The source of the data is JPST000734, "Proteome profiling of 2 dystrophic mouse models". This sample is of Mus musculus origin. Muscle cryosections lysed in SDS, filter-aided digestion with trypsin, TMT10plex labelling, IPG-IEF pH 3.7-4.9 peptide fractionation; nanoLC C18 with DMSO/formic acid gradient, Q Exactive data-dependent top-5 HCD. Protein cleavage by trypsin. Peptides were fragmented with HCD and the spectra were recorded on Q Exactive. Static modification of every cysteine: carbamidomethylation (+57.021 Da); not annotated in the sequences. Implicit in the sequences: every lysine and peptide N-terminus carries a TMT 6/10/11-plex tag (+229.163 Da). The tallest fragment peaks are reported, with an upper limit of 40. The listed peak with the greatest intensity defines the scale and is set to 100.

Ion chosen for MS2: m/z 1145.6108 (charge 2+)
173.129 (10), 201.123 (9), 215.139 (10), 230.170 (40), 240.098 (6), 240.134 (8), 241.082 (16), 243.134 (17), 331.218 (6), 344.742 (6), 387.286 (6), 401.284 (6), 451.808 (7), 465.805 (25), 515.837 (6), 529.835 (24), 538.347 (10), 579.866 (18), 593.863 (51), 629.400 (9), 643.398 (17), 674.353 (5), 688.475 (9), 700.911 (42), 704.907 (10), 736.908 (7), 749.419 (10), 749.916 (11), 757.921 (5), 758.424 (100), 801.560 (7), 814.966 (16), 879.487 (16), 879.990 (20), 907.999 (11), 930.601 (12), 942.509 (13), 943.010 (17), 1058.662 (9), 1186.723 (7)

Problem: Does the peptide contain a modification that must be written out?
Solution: No, there is none to report.

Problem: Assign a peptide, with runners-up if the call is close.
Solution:
* TKLEQQVDDLEGSLEQ (99%)

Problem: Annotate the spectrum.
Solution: 173.129 = internal SL-CO, 201.123 = internal SL, 215.139 = internal LE-CO, 230.170 = whole tag, 243.134 = internal LE, 331.218 = b(1), 688.475 = b(2), 700.911 = b(8) 2+, 749.419 = b(9)-H2O 2+, 749.916 = b(9)-NH3 2+, 758.424 = b(9) 2+, 801.560 = b(3), 814.966 = b(10) 2+, 879.487 = b(11) 2+, 879.990 = b(11) 2+ iso1, 907.999 = b(12) 2+, 930.601 = b(4), 942.509 = b(13)-H2O 2+, 943.010 = b(13)-H2O 2+ iso1, 1058.662 = b(5), 1186.723 = b(6)

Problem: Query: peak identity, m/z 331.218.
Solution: m/z 331.218 is assigned as b(1), that is, the first residue (T), charge 1+.

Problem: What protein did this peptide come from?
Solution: Myosin-4 (Myh4, Q5SX39), residues 1029 to 1044; it is shared, with other genes numbering 1.